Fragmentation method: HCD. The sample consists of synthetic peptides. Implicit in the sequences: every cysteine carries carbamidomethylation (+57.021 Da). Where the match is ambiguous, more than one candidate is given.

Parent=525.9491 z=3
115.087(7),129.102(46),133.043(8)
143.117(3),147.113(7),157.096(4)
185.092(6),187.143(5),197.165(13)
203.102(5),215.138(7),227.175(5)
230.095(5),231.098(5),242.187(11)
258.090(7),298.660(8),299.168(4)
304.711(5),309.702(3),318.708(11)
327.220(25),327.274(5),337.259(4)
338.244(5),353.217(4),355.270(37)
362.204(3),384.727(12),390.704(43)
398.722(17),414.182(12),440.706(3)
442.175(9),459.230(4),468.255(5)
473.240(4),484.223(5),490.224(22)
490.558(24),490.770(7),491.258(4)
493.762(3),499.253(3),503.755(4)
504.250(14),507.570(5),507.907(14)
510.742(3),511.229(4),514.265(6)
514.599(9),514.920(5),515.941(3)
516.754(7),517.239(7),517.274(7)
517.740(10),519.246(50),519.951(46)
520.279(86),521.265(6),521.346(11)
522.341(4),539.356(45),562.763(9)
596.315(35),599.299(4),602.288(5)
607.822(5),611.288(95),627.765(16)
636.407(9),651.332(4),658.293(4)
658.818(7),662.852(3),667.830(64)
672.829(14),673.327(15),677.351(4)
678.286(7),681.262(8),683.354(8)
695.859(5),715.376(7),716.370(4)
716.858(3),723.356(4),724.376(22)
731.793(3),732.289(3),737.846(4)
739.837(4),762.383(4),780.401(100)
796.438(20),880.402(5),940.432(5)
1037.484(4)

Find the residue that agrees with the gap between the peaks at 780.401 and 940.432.
Peak-to-peak difference 160.031; matches cysteine (C) with carbamidomethylation, residue mass 160.031.

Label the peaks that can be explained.
y1 +K at 147.113, y3 +SQ at 362.204, y5 +PH at 596.315, y5²⁺ at 298.660, y6 +S at 683.354, y7 +P at 780.401, y7²⁺ at 390.704, y8 +C at 940.432, y9 +P at 1037.484, y9²⁺ at 519.246, y10²⁺ +S at 562.763, y11²⁺ +P at 611.288, y12²⁺ +L at 667.830, y13²⁺ +I at 724.376, b2 +KI at 242.187, b3 +L at 355.270, b5 +PS at 539.356, b6 +P at 636.407, b6²⁺ at 318.708, b7 +C at 796.438, b7²⁺ at 398.722, b9²⁺ +PS at 490.770, b11²⁺ +PH at 607.822, b12²⁺ +S at 651.332, y1-H2O at 129.102, y7-H2O at 762.383, y11-H2O²⁺ at 602.288, b3-H2O at 337.259, b3-NH3 at 338.244, b5-H2O at 521.346, b6-H2O²⁺ at 309.702, a3 at 327.274, p-H2O³⁺ at 519.951, p-NH3³⁺ at 520.279, internal PS-CO at 157.096, internal PS at 185.092, internal IL at 227.175, internal PC-CO at 230.095, internal PC at 258.090, internal PSPC at 442.175, immonium C(cam) at 133.043

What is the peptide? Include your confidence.
KILPSPCPSPHSQK
Conf.: confident, 99%
Close rivals: nothing close

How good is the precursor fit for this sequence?
Error in ppm: +1.0 (calculated m/z 525.9486).

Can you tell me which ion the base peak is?
The annotation at m/z 780.401 is y7, which stands for the last 7 residues (PSPHSQK), charge 1+.